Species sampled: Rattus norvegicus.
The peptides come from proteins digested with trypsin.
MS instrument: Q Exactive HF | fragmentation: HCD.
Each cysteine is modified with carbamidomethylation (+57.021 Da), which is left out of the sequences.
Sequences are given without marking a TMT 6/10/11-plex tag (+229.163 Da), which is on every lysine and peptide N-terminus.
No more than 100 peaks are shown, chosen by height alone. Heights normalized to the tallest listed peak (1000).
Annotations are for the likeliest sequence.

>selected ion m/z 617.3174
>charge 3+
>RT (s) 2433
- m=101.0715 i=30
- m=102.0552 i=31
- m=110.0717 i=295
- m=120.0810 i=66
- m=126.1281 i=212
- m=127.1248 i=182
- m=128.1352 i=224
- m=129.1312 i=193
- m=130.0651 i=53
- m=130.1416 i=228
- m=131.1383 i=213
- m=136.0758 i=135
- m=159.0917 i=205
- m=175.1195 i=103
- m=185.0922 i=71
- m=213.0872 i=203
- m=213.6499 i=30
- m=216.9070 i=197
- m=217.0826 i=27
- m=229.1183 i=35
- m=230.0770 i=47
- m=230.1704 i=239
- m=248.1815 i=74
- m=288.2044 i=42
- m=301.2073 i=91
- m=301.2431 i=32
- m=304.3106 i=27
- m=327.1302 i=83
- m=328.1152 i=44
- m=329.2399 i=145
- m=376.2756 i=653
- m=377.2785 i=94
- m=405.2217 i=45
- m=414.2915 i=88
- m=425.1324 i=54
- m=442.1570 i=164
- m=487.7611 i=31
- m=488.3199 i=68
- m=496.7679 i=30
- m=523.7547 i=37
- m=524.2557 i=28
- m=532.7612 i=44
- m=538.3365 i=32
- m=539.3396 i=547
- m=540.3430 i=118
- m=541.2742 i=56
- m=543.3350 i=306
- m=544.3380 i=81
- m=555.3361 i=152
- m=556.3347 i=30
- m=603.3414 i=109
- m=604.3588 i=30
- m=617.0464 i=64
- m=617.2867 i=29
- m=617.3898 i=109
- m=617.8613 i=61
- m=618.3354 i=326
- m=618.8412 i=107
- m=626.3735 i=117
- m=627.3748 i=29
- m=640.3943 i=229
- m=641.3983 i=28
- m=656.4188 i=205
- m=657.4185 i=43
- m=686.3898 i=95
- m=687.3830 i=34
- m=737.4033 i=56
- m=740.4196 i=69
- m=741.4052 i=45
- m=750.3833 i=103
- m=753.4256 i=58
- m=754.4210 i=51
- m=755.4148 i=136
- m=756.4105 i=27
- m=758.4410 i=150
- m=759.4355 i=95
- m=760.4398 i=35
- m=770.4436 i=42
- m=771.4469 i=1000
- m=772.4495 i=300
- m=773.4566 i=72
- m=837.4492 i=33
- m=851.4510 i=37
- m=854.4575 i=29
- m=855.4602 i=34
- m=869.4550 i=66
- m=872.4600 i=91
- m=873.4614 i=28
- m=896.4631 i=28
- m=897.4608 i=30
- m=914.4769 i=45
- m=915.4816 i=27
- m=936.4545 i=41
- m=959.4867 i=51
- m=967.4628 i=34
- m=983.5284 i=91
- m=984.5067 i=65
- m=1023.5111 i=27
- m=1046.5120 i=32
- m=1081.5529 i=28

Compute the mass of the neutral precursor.
From (m/z − 1.00728) × 3 we get 1848.930 Da.

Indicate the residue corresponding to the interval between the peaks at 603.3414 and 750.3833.
The peaks are 147.0419 apart, matching methionine (M) with oxidation with residue mass 147.0354.

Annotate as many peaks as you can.
y1 +R 175.1195, y2 +I 288.2044, y4 +TV 488.3199, y5 +D 603.3414, y6 +M(ox) 750.3833, y7 +W 936.4545, b1 +V 329.2399, b3 +PE 555.3361, b4 +A 626.3735, b5 +N 740.4196, b7 +SS 914.4769, y6-CH4SO 686.3898, y7-CH4SO 872.4600, b7-H2O 896.4631, b7-NH3 897.4608, a1 301.2431, imm E 102.0552, imm W 159.0917, intact tag 230.1704, tag reporter 126.1281, tag reporter 127.1248, tag reporter 128.1352, tag reporter 129.1312, tag reporter 130.1416, tag reporter 131.1383, b3 iso1 556.3347, b4 iso1 627.3748, y7-CH4SO iso1 873.4614, b7 iso1 915.4816

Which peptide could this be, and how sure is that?
VPEANSSWM(ox)DTVIR, probability 99%
Probably mixed in: ALELDPDNDTYK (3+, m/z 618.00): y1 376.2756, b2 414.2915, y2 539.3396, b3 543.3350, b4 656.4188, y4 755.4148, b5 771.4469, y5 869.4550, b7 983.5284